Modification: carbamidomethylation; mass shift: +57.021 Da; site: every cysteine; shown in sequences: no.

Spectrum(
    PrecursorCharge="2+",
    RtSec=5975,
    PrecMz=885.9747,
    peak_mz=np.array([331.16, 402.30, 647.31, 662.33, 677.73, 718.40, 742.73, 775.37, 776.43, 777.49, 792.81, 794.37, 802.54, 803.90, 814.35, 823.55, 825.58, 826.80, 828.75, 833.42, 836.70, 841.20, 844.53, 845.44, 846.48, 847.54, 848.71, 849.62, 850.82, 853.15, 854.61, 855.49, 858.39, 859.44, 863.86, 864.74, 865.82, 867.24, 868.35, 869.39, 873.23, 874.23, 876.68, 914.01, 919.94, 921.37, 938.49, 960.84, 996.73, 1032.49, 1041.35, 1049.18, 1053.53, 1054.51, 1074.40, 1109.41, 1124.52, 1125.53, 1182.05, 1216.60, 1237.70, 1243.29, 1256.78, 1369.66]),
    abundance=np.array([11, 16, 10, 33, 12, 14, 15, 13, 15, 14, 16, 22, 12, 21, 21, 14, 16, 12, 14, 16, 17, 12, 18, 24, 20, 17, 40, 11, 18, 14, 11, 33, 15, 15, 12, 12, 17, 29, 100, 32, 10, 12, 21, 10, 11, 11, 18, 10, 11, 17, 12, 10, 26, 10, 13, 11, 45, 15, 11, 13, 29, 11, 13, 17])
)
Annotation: y3 (331.16), y4 (402.30), b6 (647.31), y6 (662.33), b7 (718.40), y7 (775.37), b8 (833.42), y8 (938.49), y9 (1053.53), y9 iso1 (1054.51), b10 (1109.41), y10 (1124.52), y10 iso1 (1125.53), y11 (1237.70), b12 (1369.66)
Matches: {"LASDFLADYIFLAVGR": "secure, 99%"}
Mods: none
Monoisotopic mass: 1769.9352 Da
Precursor mass error: -0.2 ppm
Bonds covered: 8 of 15
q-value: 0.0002
Neutral mass: 1769.935 Da

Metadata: Peptides were produced with trypsin as the protease. Fragmentation used: CID. Low-resolution MS/MS; allow 0.5 m/z on fragment masses.